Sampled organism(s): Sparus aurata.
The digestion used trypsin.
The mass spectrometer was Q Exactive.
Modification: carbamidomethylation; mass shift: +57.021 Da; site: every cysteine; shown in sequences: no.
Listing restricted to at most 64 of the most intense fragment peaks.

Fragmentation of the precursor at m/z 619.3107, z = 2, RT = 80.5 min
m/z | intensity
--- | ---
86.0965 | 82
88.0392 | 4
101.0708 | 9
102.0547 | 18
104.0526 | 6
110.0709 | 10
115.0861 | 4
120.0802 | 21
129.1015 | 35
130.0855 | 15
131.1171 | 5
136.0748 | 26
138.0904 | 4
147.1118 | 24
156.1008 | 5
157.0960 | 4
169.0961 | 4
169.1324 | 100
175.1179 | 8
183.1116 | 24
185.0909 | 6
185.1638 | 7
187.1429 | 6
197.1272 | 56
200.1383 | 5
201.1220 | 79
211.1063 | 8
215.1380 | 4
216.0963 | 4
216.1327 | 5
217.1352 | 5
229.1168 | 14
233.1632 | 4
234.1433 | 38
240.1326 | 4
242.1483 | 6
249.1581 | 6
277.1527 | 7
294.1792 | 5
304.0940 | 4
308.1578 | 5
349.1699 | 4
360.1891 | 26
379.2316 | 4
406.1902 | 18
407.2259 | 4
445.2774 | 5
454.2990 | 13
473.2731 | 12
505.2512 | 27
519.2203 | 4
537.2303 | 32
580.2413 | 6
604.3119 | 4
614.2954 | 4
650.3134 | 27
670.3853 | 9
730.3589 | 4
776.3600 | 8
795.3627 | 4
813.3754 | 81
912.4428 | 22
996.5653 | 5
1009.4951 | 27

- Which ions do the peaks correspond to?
  147.1118 -> y1 +K, 234.1433 -> y2 +S, 349.1699 -> y3 +D, 406.1902 -> y4 +G, 537.2303 -> y5 +M, 650.3134 -> y6 +L, 813.3754 -> y7 +Y, 912.4428 -> y8 +V, 1009.4951 -> y9 +P, 505.2512 -> y9^2, 229.1168 -> b2 +EV, 129.1015 -> y1-18, 130.0855 -> y1-17, 216.1327 -> y2-18, 519.2203 -> y5-18, 795.3627 -> y7-18, 211.1063 -> b2-18, 308.1578 -> b3-18, 407.2259 -> b4-18, 102.0547 -> a1, 201.1220 -> a2, 169.1324 -> internal VP-28, 197.1272 -> internal VP, 249.1581 -> internal YL-28, 277.1527 -> internal YL, 304.0940 -> internal MGD, 360.1891 -> internal PVY, 473.2731 -> internal PVYL, 604.3119 -> internal PVYLM, 86.0965 -> imm(L/I), 88.0392 -> imm(D), 104.0526 -> imm(M), 136.0748 -> imm(Y)

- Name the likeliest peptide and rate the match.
    EVPVYLMGDSK (0.99)